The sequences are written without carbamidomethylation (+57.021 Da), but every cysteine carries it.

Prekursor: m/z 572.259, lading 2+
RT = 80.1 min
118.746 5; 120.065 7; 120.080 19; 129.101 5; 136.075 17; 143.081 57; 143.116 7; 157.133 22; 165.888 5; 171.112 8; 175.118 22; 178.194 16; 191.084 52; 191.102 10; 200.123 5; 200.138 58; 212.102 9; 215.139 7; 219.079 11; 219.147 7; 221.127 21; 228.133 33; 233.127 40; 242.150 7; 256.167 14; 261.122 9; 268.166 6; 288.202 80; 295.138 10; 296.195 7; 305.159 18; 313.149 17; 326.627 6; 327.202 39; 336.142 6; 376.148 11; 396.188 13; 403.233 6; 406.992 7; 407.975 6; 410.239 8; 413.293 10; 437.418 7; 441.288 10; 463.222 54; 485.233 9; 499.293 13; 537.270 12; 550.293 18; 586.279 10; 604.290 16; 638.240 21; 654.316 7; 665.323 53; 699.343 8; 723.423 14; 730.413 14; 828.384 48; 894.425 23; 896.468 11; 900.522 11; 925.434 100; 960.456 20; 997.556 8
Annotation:
175.12	y1 +R
288.20	y2 +I
403.23	y3 +D
550.29	y4 +F
665.32	y5 +D
828.38	y6 +Y
925.43	y7 +P
463.22	y7 2+
219.08	b2 +SM
191.08	a2
376.15	internal PYD
638.24	internal PYDFD
120.08	imm(F)
136.08	imm(Y)
Interpretation: SMPYDFDIR, probability 0.99
Mods: none; Theoretical neutral mass: 1142.5066 Da; Share of listed intensity explained: 42%; Bond coverage: 7 of 8; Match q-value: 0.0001; Taxon: Homo sapiens

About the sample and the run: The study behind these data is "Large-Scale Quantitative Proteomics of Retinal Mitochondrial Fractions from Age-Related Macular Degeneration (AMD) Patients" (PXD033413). Biological source: Homo sapiens. Recorded for this sample: material: retinal pigment epithelium, organelle-enriched fraction; clinical group: early AMD (Minnesota Grading System stage 2). Enzyme: trypsin. Analysis was carried out on Orbitrap Fusion Lumos.